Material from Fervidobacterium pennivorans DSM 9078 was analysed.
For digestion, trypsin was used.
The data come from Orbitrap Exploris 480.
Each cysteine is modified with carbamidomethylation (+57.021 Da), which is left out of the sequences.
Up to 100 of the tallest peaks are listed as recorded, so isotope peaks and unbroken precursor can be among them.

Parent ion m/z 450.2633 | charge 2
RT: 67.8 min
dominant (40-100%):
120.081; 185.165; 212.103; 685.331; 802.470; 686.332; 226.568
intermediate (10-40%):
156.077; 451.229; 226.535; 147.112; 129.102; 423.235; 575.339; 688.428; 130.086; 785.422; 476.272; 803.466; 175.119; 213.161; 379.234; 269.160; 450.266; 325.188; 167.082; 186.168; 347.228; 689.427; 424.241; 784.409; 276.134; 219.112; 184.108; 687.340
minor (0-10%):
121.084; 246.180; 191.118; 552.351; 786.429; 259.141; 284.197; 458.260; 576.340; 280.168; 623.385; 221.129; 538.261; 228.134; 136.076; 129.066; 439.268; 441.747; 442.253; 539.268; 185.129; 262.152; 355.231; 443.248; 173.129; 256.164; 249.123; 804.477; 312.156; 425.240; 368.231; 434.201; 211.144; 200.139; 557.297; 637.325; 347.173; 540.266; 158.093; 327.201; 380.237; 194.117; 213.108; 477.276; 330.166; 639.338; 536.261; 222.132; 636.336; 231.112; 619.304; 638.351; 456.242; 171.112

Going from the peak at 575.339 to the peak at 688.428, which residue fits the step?
Observed difference: 113.089. Matching residue: leucine or isoleucine (L/I). Residue mass: 113.084.

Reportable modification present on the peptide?
No, nothing to report.

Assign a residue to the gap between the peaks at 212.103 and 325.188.
The difference is 113.085, which corresponds to leucine or isoleucine (L/I), residue mass 113.084.

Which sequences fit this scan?
PNLVETVK, probability 99%

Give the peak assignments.
m/z 129.10: y1-H2O
m/z 130.09: y1-NH3
m/z 147.11: y1
m/z 184.11: a2
m/z 212.10: b2
m/z 213.11: b2 M+1
m/z 246.18: y2
m/z 312.16: internal VET-H2O
m/z 325.19: b3
m/z 327.20: internal NLV
m/z 330.17: internal VET
m/z 347.23: y3
m/z 441.75: prec-NH3^2+
m/z 443.25: internal LVET
m/z 450.27: prec^2+
m/z 456.24: internal NLVE
m/z 458.26: y4-H2O
m/z 476.27: y4
m/z 477.28: y4 M+1
m/z 575.34: y5
m/z 576.34: y5 M+1
m/z 636.34: b6-H2O
m/z 637.33: b6-NH3
m/z 688.43: y6
m/z 689.43: y6 M+1
m/z 802.47: y7
m/z 803.47: y7 M+1

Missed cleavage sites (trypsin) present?
Count: 0.